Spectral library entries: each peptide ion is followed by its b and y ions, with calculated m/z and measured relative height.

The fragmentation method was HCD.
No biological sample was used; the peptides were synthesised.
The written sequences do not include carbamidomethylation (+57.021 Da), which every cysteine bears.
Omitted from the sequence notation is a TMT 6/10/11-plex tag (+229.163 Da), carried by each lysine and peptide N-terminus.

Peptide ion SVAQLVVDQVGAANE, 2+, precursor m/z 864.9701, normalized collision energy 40
148.060[4] y1+
262.103[11] y2+
317.202[10] b1+
333.140[2] y3+
416.271[17] b2+
487.308[25] b3+
615.366[94] b4+
728.450[100] b5+
827.519[61] b6+
926.587[11] b7+
1041.614[17] b8+
1169.673[5] b9+

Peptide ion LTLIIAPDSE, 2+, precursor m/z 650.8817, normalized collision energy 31
148.060[6] y1+
235.092[20] y2+
343.254[4] b1+
350.119[5] y3+
444.302[6] b2+
447.172[100] y4+
518.209[24] y5+
557.386[25] b3+
670.470[63] b4+
783.554[61] b5+
854.591[78] b6+
1066.671[3] b8+

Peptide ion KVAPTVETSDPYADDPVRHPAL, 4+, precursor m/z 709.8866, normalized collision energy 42
132.102[3] y1+
203.139[6] y2+
294.218[15] b1++
300.192[19] y3+
343.752[26] b2++
379.270[58] b3++
395.240[3] y7++
427.797[10] b4++
437.251[5] y4+
478.321[100] b5++
527.855[61] b6++
587.428[20] b1+
592.376[72] b7++
642.900[14] b8++
686.497[13] b2+
692.420[3] y6+
743.930[39] b10++
757.534[20] b3+
789.473[64] y7+
904.500[8] y8+
955.634[6] b5+
1019.527[4] y9+
1024.533[3] b15++
1054.703[3] b6+
1090.564[7] y10+
1183.745[2] b7+
1253.627[2] y11+
1350.680[2] y12+

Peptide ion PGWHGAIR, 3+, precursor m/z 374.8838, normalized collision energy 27
175.119[11] y1+
277.164[43] y5++
288.203[3] y2+
354.195[15] b4++
359.240[10] y3+
370.204[2] y6++
382.706[9] b5++
384.244[23] b2+
416.262[100] y4+
418.224[7] b6++
474.766[1] b7++
553.320[13] y5+
570.324[22] b3+
796.421[1] y7+

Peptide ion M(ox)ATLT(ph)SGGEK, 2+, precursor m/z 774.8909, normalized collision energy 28
376.276[38] y1+
377.206[30] b1+
448.243[16] b2+
505.318[9] y2+
549.290[14] b3+
562.340[12] y3+
619.361[31] y4+
662.374[16] b4+
706.393[100] y5+
1101.539[6] y8+

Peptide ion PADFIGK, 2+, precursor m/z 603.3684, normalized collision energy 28
376.276[9] y1+
398.260[14] b2+
433.297[23] y2+
513.287[100] b3+
546.381[12] y3+
660.355[9] b4+
693.450[57] y4+
773.440[8] b5+
808.477[7] y5+
830.461[2] b6+
879.514[3] y6+

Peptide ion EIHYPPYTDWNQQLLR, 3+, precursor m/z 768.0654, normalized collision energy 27
175.119[3] y1+
288.203[2] y2+
305.182[16] b3++
359.213[3] b1+
386.713[17] b4++
401.287[1] y3+
435.240[9] b5++
472.297[7] b2+
529.346[1] y4+
565.298[3] b7++
609.356[30] b3+
657.404[2] y5+
673.335[4] b9++
717.362[4] y11++
765.889[62] y12++
766.375[100] b10++
771.447[4] y6+
772.419[39] b4+
847.420[1] y13++
957.526[4] y7+
1072.553[2] y8+
1173.601[3] y9+
1336.664[1] y10+
1433.717[3] y11+
1530.770[1] y12+
1531.742[2] b10+

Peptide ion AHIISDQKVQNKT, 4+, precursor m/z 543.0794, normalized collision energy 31
120.066[1] y1+
219.637[13] b2++
276.179[46] b3++
301.207[5] b1+
332.721[26] b4++
360.216[2] y4++
376.237[10] b5++
409.750[1] y5++
433.750[16] b6++
435.275[1] y7+++
438.266[100] b2+
451.275[51] b8+++
477.323[9] y2+
484.298[17] b9+++
497.780[6] b7++
526.984[5] b10+++
540.322[2] y10+++
551.350[47] b3+
564.998[1] b11+++
588.379[11] y6++
591.366[19] y3+
652.409[15] y7++
664.434[4] b4+
676.409[5] b8++
709.922[12] y8++
719.425[14] y4+
725.943[4] b9++
753.438[67] y9++
809.980[17] y10++
818.493[4] y5+
866.493[2] b6+

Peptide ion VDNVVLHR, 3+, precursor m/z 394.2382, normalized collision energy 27
156.593[4] y2++
175.119[23] y1+
213.135[10] y3++
262.669[14] y4++
312.178[29] y2+
329.239[6] b1+
425.262[100] y3+
444.266[21] b2+
524.330[46] y4+
558.308[68] b3+
623.399[1] y5+
657.377[32] b4+
756.445[4] b5+

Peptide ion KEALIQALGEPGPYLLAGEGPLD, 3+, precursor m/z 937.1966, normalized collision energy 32
247.129[7] y2+
344.182[36] y3+
358.739[2] b2++
401.203[34] y4+
450.800[5] b4++
507.342[8] b5++
530.246[2] y5+
571.371[19] b6++
587.267[14] y6+
587.428[3] b1+
606.889[35] b7++
658.304[7] y7+
663.431[31] b8++
691.942[26] b9++
716.471[2] b2+
756.464[100] b10++
771.388[7] y8+
804.990[5] b11++
833.501[24] b12++
900.592[5] b4+
963.559[22] b14++
1013.676[11] b5+
1020.101[19] b15++
1076.643[6] b16++
1112.161[3] b17++
1141.734[10] b6+
1212.772[9] b7+
1233.704[3] b20++
1298.663[4] y13+
1325.856[12] b8+
1382.877[7] b9+
1511.920[32] b10+
1665.994[2] b12+

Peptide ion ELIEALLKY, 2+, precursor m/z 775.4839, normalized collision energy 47
359.213[100] b1+
472.297[75] b2+
539.339[22] y2+
585.381[40] b3+
652.423[13] y3+
714.424[76] b4+
765.507[6] y4+
785.461[52] b5+
836.544[5] y5+
898.545[16] b6+
965.587[4] y6+
1011.629[3] b7+
1078.671[1] y7+
1191.755[1] y8+

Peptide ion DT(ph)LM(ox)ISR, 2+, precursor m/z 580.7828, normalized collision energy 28
175.119[43] y1+
262.151[28] y2+
345.197[68] b1+
375.235[36] y3+
522.270[19] y4+
526.211[87] b2+
635.354[100] y5+
639.295[8] b3+
786.331[23] b4+
816.369[7] y6+
899.415[9] b5+
986.447[3] b6+